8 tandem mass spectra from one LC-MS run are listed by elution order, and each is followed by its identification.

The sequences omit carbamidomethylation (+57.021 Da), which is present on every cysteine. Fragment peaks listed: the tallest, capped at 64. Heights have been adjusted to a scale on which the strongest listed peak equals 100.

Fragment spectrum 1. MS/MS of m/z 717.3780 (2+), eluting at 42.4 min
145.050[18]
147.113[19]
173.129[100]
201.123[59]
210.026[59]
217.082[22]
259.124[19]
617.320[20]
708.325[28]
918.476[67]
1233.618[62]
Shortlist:
#1 TVSEVTDDNKVVK: probable
Bonds covered: 4 of 12; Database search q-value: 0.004
Peak assignments:
173.129,a2
918.476,y8
1233.618,y11
201.123,b2
217.082,int SE
617.320,b6
147.113,y1

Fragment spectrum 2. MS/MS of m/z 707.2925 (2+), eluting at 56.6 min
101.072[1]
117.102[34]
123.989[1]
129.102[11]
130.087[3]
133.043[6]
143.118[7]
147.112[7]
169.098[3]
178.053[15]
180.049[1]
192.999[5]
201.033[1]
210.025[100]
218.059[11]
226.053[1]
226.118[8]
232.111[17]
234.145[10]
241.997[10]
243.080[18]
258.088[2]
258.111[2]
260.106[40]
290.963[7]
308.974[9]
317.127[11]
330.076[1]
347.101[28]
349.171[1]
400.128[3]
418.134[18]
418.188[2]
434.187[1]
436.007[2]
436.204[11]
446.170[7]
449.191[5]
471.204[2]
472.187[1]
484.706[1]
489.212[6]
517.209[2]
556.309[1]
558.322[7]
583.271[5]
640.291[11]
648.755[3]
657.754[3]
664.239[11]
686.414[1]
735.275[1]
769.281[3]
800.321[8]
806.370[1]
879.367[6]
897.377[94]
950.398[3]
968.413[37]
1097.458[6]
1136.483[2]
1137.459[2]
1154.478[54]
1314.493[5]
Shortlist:
#1 VCGEAPCGFSDSK: secure
Bonds covered: 12 of 12; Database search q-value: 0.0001
Peak assignments:
897.377,y8
1154.478,y11
260.106,b2
968.413,y9
347.101,int CGE
232.111,a2
129.102,y1-H2O
436.204,y4
640.291,y6
218.059,int CG
317.127,b3
664.239,int PCGFSD
234.145,y2
800.321,y7
446.170,b4
147.112,y1
1097.458,y10
489.212,a5
133.043,immonium C(cam)
879.367,y8-H2O
449.191,y8²⁺
1314.493,y12
583.271,y5
950.398,y9-H2O
130.087,y1-NH3
657.754,y12²⁺
169.098,int AP
648.755,y12-H2O²⁺
418.188,y4-H2O
258.088,int PC
517.209,b5
1137.459,y11-NH3
484.706,y9²⁺
349.171,y3

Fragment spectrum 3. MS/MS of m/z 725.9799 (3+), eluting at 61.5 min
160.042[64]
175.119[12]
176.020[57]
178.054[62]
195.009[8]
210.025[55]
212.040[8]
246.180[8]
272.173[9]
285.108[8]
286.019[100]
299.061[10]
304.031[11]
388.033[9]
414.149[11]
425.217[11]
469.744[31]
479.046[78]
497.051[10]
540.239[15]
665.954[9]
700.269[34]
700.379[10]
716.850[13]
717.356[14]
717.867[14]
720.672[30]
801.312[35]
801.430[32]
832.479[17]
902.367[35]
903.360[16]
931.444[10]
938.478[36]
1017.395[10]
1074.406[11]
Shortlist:
#1 YPEKGGADLGNGDTTCDSYR: probable
Bonds covered: 9 of 19; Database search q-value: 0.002
Peak assignments:
902.367,y7
801.312,y6
700.269,y5
540.239,y4
175.119,y1
425.217,y3
1074.406,y9
1017.395,y8
931.444,b9

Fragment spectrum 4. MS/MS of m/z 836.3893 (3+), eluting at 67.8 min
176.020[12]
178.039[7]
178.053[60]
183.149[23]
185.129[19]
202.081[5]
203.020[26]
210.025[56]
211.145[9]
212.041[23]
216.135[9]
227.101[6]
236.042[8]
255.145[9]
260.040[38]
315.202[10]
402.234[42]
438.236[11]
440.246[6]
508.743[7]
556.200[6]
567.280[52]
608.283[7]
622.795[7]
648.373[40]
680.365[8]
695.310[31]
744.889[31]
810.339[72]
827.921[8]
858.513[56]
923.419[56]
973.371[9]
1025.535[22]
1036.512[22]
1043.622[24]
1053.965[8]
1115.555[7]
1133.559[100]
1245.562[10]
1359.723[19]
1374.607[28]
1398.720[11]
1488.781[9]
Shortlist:
#1 VSKSPETGEESNEPLIDSSHEHV: probable
Bonds covered: 10 of 22; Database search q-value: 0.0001
Peak assignments:
1133.559,y10
810.339,y7
923.419,y8
567.280,y10²⁺
402.234,b4
695.310,y6
1374.607,b13
183.149,int PL-CO
1036.512,y9
315.202,b3
1245.562,b12
216.135,int SK
255.145,y2
211.145,int PL
1053.965,b20-NH3²⁺
1115.555,y10-H2O
608.283,y5
622.795,y11-H2O²⁺
227.101,int PE
202.081,int SN
Probable co-eluting peptide: AIESNDGKPLPLYQK (2+), giving b2 185.129, y3 438.236, y5 648.373, y7 858.513, y9 1043.622, y12 1359.723, b13 1398.720

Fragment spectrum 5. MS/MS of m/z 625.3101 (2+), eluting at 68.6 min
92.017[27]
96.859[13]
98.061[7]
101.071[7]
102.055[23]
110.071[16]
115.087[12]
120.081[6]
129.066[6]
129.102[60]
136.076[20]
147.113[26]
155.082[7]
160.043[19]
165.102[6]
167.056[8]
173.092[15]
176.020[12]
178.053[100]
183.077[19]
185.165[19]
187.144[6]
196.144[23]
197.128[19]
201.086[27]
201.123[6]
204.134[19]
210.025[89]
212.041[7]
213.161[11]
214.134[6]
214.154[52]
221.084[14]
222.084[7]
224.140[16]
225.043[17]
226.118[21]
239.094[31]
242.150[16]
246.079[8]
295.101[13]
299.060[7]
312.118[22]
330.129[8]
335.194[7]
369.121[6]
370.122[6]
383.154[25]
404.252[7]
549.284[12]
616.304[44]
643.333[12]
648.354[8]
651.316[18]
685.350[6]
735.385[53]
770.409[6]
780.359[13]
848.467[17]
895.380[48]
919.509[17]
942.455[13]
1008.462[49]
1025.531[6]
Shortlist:
#1 QIIDESCSLGK: secure
Bonds covered: 7 of 10; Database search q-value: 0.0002
Peak assignments:
129.102,y1-H2O
214.154,a2
1008.462,y9
895.380,y8
616.304,prec-H2O²⁺
147.113,y1
102.055,immonium E
204.134,y2
651.316,y6
242.150,b2
224.140,b2-H2O
780.359,y7
404.252,y4
101.071,a1

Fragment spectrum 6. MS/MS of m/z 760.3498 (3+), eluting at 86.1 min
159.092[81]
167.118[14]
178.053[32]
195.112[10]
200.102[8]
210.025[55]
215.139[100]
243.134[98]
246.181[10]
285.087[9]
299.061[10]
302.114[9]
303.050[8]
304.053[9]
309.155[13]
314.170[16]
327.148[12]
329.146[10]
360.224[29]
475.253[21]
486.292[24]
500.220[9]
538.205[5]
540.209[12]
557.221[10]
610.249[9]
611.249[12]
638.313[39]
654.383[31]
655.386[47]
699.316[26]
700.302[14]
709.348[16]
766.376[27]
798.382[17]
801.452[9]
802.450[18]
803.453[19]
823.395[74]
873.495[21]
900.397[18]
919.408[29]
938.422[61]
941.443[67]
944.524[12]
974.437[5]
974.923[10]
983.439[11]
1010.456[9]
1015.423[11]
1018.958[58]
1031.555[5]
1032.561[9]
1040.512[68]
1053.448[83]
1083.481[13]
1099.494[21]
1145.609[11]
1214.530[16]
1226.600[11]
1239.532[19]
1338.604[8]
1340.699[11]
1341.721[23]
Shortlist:
#1 LEAQGGRGGDVWDDGGAYDNVK: secure
Bonds covered: 15 of 21; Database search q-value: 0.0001
Peak assignments:
215.139,a2
243.134,b2
1053.448,y10
159.092,immonium W
823.395,y8
1040.512,b11
941.443,b10
938.422,y9
1018.958,y20²⁺
638.313,y5
360.224,y3
919.408,y18²⁺
766.376,y7
475.253,y4
1239.532,y11
314.170,b3
709.348,y6
1083.481,y21²⁺
983.439,y19²⁺
1226.600,b12
974.923,y19-NH3²⁺
329.146,int EAQ
246.181,y2
302.114,int WD
200.102,int AQ
1338.604,y12
974.437,y19-H2O²⁺

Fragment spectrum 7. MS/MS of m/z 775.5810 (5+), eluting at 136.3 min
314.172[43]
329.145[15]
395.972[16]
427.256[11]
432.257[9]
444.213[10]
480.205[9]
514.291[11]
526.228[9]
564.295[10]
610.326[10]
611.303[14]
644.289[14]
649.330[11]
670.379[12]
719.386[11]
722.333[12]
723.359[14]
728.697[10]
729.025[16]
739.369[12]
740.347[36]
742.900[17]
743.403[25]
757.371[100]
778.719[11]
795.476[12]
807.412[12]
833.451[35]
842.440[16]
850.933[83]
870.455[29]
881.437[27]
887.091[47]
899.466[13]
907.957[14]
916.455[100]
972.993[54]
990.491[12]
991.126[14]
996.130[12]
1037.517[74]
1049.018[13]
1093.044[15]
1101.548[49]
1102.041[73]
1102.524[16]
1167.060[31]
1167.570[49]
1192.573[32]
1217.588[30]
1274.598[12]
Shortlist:
#1 IAELSNEIQEAQNTMQELMSESGQLKESHSVKER: secure
Bonds covered: 17 of 33; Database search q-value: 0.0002
Peak assignments:
757.371,b7
916.455,y16²⁺
850.933,y15²⁺
1037.517,y18²⁺
1102.041,y19²⁺ 13C
972.993,y17²⁺
1101.548,y19²⁺
1167.570,y20²⁺ 13C
314.172,b3
740.347,b7-NH3
1167.060,y20²⁺
1217.588,y21²⁺
870.455,b8
743.403,y13²⁺ 13C
742.900,y13²⁺
842.440,y7
329.145,int QEA
1093.044,y19-NH3²⁺
611.303,y16³⁺
739.369,b7-H2O
1274.598,y22²⁺
807.412,y14²⁺
427.256,b4
514.291,b5
444.213,int ELSN
610.326,b6-H2O
432.257,y3

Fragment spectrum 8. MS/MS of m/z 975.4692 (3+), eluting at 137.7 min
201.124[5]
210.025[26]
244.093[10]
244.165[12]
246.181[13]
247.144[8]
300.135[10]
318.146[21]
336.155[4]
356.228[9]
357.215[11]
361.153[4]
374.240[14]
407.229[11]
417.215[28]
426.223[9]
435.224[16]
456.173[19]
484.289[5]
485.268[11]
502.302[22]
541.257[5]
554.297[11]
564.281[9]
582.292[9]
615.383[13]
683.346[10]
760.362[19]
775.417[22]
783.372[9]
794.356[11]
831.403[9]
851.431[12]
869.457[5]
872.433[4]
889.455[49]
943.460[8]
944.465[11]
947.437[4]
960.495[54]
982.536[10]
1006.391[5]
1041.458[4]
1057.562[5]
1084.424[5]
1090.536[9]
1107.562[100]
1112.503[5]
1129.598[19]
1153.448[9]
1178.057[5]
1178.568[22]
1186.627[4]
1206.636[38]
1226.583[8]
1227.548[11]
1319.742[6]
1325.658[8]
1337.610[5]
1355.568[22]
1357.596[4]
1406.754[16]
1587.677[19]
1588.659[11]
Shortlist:
#1 FSTVFTENDADQYSLVFANCLQQVK: secure
Bonds covered: 17 of 24; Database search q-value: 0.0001
Peak assignments:
1107.562,y9
960.495,y8
889.455,y7
1206.636,y10
417.215,b4-H2O
775.417,y6
1355.568,b12
502.302,y4
318.146,b3-H2O
1587.677,b14-H2O
435.224,b4
1406.754,y12
374.240,y3
246.181,y2
615.383,y5
485.268,y4-NH3
794.356,b7-H2O
407.229,a4
1588.659,b14-NH3
357.215,y3-NH3
554.297,a5
683.346,b6
244.093,int EN
1090.536,y9-NH3
564.281,b5-H2O
582.292,b5
356.228,y3-H2O
247.144,int VF
943.460,y8-NH3
484.289,y4-H2O
1112.503,b10
201.124,int TV
1041.458,b9
336.155,b3
872.433,y7-NH3

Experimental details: Organism(s): Arabidopsis thaliana. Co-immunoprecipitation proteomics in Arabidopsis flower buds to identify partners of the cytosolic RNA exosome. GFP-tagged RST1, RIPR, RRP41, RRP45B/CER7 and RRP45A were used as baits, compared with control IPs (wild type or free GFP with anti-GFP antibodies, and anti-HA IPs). Sample conditions: strain: Col-0; material: flower buds. The protease here was trypsin. MS used: Q Exactive.